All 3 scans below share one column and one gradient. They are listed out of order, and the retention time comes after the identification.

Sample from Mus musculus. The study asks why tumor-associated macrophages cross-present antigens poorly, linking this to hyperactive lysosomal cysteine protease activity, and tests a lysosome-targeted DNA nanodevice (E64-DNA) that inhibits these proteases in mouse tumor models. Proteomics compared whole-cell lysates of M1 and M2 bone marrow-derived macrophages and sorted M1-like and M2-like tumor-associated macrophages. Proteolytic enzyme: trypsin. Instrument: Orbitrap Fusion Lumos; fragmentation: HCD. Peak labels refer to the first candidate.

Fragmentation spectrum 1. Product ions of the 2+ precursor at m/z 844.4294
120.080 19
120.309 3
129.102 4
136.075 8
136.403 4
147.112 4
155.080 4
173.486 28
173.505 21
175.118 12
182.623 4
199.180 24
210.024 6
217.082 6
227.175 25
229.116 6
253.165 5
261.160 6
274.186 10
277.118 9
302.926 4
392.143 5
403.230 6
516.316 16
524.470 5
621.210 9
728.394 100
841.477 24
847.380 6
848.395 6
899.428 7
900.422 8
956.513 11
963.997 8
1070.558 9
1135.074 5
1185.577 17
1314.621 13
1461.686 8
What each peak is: 120.080: imm(F), 175.118: y1, 199.180: a2, 227.175: b2, 261.160: int. LF, 274.186: y2, 277.118: int. FE, 392.143: int. FEN[Deamidated], 403.230: y3, 516.316: y4, 728.394: y6, 841.477: y7, 847.380: b7, 956.513: y8, 1070.558: y9, 1185.577: y10, 1314.621: y11, 1461.686: y12
Likeliest peptide: LLFEN[Deamidated]NDIPDLEVR
Chance of being right: 90%
Other candidates: LLFENN[Deamidated]DIPDLEVR (10%)
Recorded at 152.6 min

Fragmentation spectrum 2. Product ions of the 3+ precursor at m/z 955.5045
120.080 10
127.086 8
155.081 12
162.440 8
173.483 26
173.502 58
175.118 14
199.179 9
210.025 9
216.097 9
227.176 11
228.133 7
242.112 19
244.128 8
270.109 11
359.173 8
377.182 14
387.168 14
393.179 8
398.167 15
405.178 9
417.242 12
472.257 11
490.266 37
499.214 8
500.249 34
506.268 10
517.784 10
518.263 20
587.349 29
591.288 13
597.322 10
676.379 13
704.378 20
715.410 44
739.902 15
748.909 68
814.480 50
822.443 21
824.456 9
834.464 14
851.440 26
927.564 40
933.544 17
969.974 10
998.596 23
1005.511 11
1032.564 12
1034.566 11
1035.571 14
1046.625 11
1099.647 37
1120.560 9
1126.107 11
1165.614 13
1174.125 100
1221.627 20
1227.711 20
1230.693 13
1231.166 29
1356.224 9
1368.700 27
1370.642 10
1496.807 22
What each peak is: 120.080: imm(F), 127.086: a2, 155.081: b2, 175.118: y1, 199.179: int. IL-28, 227.176: int. IL, 228.133: int. VQ, 242.112: b3, 270.109: int. PGN[Deamidated], 377.182: a4, 387.168: b4-18, 398.167: int. PGN[Deamidated]Q, 405.178: b4, 417.242: y3, 490.266: a5, 499.214: int. PGN[Deamidated]QT, 500.249: b5-18, 518.263: b5, 587.349: y5, 591.288: int. PGEHLG, 715.410: y6, 739.902: y14-18^2+, 748.909: y14^2+, 814.480: y7, 822.443: y15^2+, 927.564: y8, 998.596: y9, 1032.564: y19^2+, 1099.647: y10, 1165.614: y22-17^2+, 1174.125: y22^2+, 1221.627: b12, 1227.711: y11, 1368.700: b13, 1496.807: y14
Likeliest peptide: GPSYLPGEHLGIFPGN[Deamidated]QTALVQGILER
Chance of being right: 95%
Recorded at 173.2 min

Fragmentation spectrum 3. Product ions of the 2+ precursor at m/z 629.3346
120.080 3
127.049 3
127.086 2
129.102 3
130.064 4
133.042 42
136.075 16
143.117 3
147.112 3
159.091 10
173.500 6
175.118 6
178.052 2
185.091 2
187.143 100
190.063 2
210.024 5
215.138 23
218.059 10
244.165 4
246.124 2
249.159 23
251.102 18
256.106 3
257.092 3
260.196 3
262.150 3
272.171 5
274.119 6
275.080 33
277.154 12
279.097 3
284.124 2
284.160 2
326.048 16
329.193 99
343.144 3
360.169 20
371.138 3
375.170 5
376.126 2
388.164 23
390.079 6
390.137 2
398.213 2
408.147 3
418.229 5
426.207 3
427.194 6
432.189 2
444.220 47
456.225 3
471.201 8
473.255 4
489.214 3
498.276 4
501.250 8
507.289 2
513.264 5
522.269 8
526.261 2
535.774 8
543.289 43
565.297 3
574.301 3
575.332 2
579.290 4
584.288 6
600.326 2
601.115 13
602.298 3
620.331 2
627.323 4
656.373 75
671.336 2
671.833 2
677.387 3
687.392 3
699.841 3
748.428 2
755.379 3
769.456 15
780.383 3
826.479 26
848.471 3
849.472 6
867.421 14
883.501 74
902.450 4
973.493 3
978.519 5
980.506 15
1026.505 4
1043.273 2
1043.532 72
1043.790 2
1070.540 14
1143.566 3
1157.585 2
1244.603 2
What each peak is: 133.042: imm(C(cam)), 175.118: y1, 187.143: a2, 190.063: int. C[Carbamidomethyl]G-28, 215.138: b2, 218.059: int. C[Carbamidomethyl]G, 272.171: y2, 275.080: int. C[Carbamidomethyl]GG, 329.193: y3, 375.170: b3, 388.164: int. LC[Carbamidomethyl]GG, 426.207: y4-18, 427.194: y4-17, 432.189: b4, 444.220: y4, 471.201: b5-18, 489.214: b5, 522.269: y10^2+, 526.261: y5-17, 543.289: y5, 574.301: a6, 584.288: b6-18, 602.298: b6, 620.331: p-18^2+, 656.373: y6, 769.456: y7, 826.479: y8, 883.501: y9, 1026.505: y10-17, 1043.532: y10
Likeliest peptide: TLC[Carbamidomethyl]GGIIVN[Deamidated]GPR
Chance of being right: 99%
Recorded at 87.1 min